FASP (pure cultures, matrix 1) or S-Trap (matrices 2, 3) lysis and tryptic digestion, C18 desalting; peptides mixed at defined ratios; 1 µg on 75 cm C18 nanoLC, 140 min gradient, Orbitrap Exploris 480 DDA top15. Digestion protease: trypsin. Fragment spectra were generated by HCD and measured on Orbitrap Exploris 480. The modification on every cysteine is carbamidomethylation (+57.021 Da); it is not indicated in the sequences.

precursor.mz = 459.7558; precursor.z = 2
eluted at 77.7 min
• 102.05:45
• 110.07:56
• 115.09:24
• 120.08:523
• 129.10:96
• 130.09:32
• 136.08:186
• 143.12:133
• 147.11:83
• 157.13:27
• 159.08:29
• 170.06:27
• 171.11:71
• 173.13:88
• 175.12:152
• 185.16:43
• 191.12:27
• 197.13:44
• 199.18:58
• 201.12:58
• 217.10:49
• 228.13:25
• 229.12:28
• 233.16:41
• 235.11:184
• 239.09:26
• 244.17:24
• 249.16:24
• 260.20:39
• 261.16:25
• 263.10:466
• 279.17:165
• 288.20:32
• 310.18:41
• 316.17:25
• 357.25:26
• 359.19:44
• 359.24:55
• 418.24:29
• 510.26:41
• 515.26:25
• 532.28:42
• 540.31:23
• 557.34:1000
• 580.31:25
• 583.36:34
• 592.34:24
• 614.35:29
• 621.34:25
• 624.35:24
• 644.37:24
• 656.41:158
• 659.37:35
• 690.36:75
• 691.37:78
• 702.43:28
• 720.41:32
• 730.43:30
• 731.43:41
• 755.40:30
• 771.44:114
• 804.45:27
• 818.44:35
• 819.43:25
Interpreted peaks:
175.12  y1+ +R
288.20  y2+ +I
359.24  y3+ +A
557.34  y5+ +PT
279.17  y5++
656.41  y6+ +V
771.44  y7+ +D
263.10  b2+ +FD
540.31  y5-NH3+
235.11  a2+
197.13  internal VP
120.08  imm F
Suggested sequence: FDVPTAIR
Chance of being right: 99%
Competing matches: none in contention
Mods: none
Molecular formula: C42H67N11O12
Calculated mass: 917.4971 Da
Precursor mass error: -0.0 ppm
Matched intensity: 56%
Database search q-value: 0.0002
Precursor neutral mass: 917.497 Da